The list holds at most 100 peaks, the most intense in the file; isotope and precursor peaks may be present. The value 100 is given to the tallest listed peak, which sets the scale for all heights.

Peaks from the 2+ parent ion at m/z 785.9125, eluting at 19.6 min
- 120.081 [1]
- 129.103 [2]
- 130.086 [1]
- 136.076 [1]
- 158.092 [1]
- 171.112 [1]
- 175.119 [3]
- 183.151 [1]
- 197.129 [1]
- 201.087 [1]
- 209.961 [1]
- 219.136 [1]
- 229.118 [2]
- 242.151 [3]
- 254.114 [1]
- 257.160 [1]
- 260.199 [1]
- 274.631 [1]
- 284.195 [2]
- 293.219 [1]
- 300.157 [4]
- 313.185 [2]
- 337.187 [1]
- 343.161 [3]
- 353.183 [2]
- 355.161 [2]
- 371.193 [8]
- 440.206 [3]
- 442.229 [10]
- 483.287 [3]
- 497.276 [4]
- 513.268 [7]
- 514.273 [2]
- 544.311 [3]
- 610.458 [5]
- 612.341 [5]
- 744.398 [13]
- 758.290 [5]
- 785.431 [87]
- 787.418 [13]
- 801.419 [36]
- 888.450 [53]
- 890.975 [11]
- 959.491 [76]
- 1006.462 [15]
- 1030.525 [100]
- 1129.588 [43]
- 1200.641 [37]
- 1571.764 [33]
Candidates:
  AAVEAVAASGEAGAAAVR (0.99)
PTMs: none | Molecular formula: C65H111N21O24 | Theoretical neutral mass: 1569.8111 Da | Mass error: -0.4 ppm | Bonds covered: 9 of 17 | Protein's organism: Chlamydomonas reinhardtii
Peaks accounted for: 158.092 (y1-NH3), 171.112 (int AV), 175.119 (y1), 201.087 (int EA), 229.118 (int VE), 242.151 (b3), 257.160 (y2-NH3), 300.157 (int AVE), 313.185 (int AVAA), 353.183 (b4-H2O), 371.193 (b4), 442.229 (b5), 612.341 (b7), 744.398 (y8), 801.419 (y9), 888.450 (y10), 959.491 (y11), 1030.525 (y12), 1129.588 (y13), 1200.641 (y14)

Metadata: Material from Chlamydomonas reinhardtii was analysed. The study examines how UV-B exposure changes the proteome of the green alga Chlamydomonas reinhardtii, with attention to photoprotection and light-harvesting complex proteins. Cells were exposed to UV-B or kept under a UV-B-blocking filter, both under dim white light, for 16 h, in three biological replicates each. Sample details: material: cells, membrane-enriched pellet; treatment: UV-B; time: 16 h; medium: High Salt Medium. The protein sample was treated with trypsin for digestion. Measurements were performed with Q Exactive HF as the instrument.